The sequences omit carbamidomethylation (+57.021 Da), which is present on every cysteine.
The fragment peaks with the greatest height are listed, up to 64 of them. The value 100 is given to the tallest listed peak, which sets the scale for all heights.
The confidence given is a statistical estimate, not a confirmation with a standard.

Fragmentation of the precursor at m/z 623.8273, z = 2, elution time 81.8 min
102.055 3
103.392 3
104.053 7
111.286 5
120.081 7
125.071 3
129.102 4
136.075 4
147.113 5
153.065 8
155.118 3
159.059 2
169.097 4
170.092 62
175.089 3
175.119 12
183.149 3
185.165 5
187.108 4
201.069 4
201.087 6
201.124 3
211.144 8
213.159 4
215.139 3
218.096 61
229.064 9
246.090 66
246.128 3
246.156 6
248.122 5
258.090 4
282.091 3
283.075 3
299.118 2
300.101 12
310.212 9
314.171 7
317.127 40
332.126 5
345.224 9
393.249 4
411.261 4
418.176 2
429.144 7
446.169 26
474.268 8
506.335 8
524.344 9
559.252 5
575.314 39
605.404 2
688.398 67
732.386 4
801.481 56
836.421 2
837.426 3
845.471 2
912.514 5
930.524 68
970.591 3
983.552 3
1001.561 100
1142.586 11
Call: NMAEIITEVAR, confident, 99%
PTMs: none
Monoisotopic mass: 1245.6387 Da
Mass error: +1.1 ppm
Share of listed intensity explained: 74%
Bond coverage: 9 of 10
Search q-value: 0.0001
Neutral mass: 1245.640 Da
Residues whose order the peaks leave open: N1-M2
What each peak is: 102.055 [immonium E] | 104.053 [immonium M] | 175.119 [y1] | 201.087 [AE internal] | 215.139 [IT internal] | 218.096 [a2] | 229.064 [b2-NH3] | 246.090 [b2] | 246.156 [y2] | 299.118 [b3-H2O] | 300.101 [b3-NH3] | 314.171 [AEI internal] | 317.127 [b3] | 332.126 [MAE internal] | 345.224 [y3] | 418.176 [a4] | 429.144 [b4-NH3] | 446.169 [b4] | 474.268 [y4] | 559.252 [b5] | 575.314 [y5] | 688.398 [y6] | 801.481 [y7] | 912.514 [y8-H2O] | 930.524 [y8] | 983.552 [y9-H2O] | 1001.561 [y9]

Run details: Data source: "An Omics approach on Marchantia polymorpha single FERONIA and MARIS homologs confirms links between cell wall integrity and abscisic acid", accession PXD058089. The origin of the sample is Marchantia polymorpha. The sample: run type: fraction series; material: thallus with rhizoids; pooled conditions: Tak-1, Tak-2, Mpfer-1, Mpmri-1; extract: strong cation exchange fractionation; fraction: SCX fraction 7. The sample was digested using trypsin. The mass spectrometer used was Q Exactive Plus, with HCD as the fragmentation method.